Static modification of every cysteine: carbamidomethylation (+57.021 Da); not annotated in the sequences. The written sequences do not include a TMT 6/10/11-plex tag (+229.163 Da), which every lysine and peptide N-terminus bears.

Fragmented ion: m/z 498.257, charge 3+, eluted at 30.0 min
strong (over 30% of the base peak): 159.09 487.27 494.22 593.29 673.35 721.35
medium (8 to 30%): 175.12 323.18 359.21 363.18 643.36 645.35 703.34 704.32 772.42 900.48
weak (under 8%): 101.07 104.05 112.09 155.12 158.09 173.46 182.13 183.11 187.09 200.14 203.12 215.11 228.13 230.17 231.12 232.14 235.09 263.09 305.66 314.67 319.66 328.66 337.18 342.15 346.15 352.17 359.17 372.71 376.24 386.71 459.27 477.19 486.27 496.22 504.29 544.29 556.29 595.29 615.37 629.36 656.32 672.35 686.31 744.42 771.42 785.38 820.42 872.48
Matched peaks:
* 175.12 = y1
* 232.14 = y2
* 363.18 = y3
* 494.22 = y4
* 593.29 = y5
* 721.35 = y6
* 820.42 = y7
* 359.21 = b1
* 487.27 = b2
* 673.35 = b3
* 772.42 = b4
* 900.48 = b5
* 158.09 = y1-NH3
* 215.11 = y2-NH3
* 346.15 = y3-NH3
* 477.19 = y4-NH3
* 704.32 = y6-NH3
* 656.32 = b3-NH3
* 459.27 = a2
* 645.35 = a3
* 744.42 = a4
* 872.48 = a5
* 200.14 = internal-VQ-CO
* 203.12 = internal-VM-CO
* 228.13 = internal-VQ
* 231.12 = internal-VM
* 235.09 = internal-MM-CO
* 263.09 = internal-MM
* 359.17 = internal-QVM
* 101.07 = immonium Q
* 104.05 = immonium M
* 112.09 = immonium R-NH3
* 159.09 = immonium W
* 230.17 = intact tag
Likeliest peptide: EQWVQVMMGR (prob. 99%)
Chemical formula: C62[13C]4H106N17[15N]O17S2 | Calculated mass: 1491.7529 Da | Share of listed intensity explained: 81% | Cleavages seen: 9 of 9 | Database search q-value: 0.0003 | Measured neutral mass: 1491.749 Da

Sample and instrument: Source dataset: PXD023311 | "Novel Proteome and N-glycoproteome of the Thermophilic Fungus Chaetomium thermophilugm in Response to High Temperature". Species of origin: Thermochaetoides thermophila. The proteins underwent trypsin digestion. The fragmentation method was HCD, and the measurements were made on Q Exactive Plus.